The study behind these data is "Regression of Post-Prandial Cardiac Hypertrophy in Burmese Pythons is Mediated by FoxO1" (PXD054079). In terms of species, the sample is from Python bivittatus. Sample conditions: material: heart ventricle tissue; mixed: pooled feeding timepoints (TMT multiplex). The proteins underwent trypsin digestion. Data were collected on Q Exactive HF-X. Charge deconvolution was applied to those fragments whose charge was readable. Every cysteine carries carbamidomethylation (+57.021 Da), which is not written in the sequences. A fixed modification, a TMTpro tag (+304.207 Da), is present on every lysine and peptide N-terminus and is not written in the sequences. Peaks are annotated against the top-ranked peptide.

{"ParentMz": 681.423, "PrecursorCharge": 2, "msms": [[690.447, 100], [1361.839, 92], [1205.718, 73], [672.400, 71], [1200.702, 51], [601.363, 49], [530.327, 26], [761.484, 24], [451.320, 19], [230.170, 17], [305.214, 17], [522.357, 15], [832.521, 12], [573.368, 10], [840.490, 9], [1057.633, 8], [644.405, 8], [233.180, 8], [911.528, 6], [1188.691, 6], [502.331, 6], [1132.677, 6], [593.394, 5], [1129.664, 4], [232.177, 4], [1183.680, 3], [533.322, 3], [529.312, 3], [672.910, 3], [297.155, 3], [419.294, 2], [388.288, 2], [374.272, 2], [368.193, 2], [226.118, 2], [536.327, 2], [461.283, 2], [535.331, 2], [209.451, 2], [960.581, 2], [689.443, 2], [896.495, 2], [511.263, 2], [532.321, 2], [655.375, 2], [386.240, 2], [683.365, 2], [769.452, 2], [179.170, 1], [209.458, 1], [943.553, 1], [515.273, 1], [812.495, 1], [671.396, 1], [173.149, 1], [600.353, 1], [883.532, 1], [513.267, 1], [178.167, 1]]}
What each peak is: y(1) +K = 451.320 | y(2) +A = 522.357 | y(3) +A = 593.394 | y(4) +P = 690.447 | y(5) +A = 761.484 | y(6) +A = 832.521 | y(7) +Q = 960.581 | b(2) +PQ = 530.327 | b(3) +A = 601.363 | b(4) +A = 672.400 | b(5) +P = 769.452 | b(6) +A = 840.490 | b(7) +A = 911.528 | y(7)-NH3 = 943.553 | b(4)-NH3 = 655.375 | a(1) = 374.272 | a(2) = 502.331 | a(3) = 573.368 | a(4) = 644.405 | a(6) = 812.495 | a(7) = 883.532 | p-NH3(2+) = 672.910 | p = 1361.839 | QAAP internal = 368.193 | whole tag = 305.214
Sequence: PQAAPAAK [99%]
Modifications: only the fixed ones | Molecular formula: C49[13C]14H106N12[15N]4O16 | Theoretical neutral mass: 1360.8324 Da | Share of listed intensity explained: 69% | Bond coverage: 7 of 7 | Order not shown by the fragments: none